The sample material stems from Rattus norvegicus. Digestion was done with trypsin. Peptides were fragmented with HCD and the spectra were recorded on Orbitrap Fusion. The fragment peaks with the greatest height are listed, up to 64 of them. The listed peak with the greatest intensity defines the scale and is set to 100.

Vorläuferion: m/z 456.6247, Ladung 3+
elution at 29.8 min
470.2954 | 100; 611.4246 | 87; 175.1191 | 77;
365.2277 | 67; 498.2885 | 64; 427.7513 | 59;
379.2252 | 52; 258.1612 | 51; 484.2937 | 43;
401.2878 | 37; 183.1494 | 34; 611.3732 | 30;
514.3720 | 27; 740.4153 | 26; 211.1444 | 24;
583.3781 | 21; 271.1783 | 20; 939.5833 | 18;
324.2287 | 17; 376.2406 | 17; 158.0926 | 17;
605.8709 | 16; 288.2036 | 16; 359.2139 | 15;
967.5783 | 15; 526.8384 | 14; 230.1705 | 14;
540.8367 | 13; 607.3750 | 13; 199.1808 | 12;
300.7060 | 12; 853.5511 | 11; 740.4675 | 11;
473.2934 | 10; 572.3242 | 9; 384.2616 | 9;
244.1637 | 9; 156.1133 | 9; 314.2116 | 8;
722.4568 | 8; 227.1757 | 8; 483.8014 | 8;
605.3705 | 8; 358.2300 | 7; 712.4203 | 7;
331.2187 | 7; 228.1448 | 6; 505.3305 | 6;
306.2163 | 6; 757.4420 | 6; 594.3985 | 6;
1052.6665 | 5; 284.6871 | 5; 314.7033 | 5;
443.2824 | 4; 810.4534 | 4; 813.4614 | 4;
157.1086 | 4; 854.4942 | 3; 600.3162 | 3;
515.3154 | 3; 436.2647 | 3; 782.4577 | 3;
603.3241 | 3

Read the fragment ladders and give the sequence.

Precursor m/z 456.6247, charge 3+, neutral mass 1366.852 Da.

y ladder, starting at 19.018 for water plus a proton, read from the C-terminus:
y1 175.1191: +156.1013 = R
y2 288.2036: +113.0845 = L/I
y3 401.2878: +113.0842 = L/I
y4 514.3720: +113.0842 = L/I
y5 611.4246: +97.0526 = P
y6 740.4675: +129.0429 = E
y7 853.5511: +113.0836 = L/I
From the end of the y ladder to the whole peptide (MH+): 514.31 = a mass that would fit E + R, or V + W, after taking off the terminal +229.16

b-ion series, N-terminus onward, starting at 1.007 (a proton):
b1 359.2139: +358.2066 = E with the terminal +229.16
b2 515.3154: +156.1015 = R
b4 757.4420: +242.1266 = a mass that would fit E + L/I
b5 854.4942: +97.0522 = P
b6 967.5783: +113.0841 = L/I
Spacing between the final b ion and MH+ minus water: 382.27 = a gap that this step does not resolve

matched_peptide = (tmt)-ERLEPIILR; calculated_mass = 1366.850 Da. The steps do not tell L from I, so the letters chosen there are not shown by the ladders.

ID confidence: secure
Matched peaks:
y1-H2O	157.1086
y1-NH3	158.0926
y1	175.1191
internal PI-CO	183.1494
internal II-CO	199.1808
internal PI	211.1444
internal II	227.1757
whole tag	230.1705
b2^2	258.1612
y2-NH3	271.1783
y2	288.2036
y5^2	306.2163
b3^2	314.7033
internal PII	324.2287
a1	331.2187
b1	359.2139
b4^2	379.2252
y3-NH3	384.2616
y3	401.2878
b5^2	427.7513
b6^2	484.2937
b2-NH3	498.2885
y8^2	505.3305
y4	514.3720
b2	515.3154
b7^2	540.8367
y5-NH3	594.3985
b3-NH3	611.3732
y5	611.4246
y6-H2O	722.4568
b4-NH3	740.4153
y6	740.4675
b4	757.4420
y7	853.5511
b5	854.4942
a6	939.5833
b6	967.5783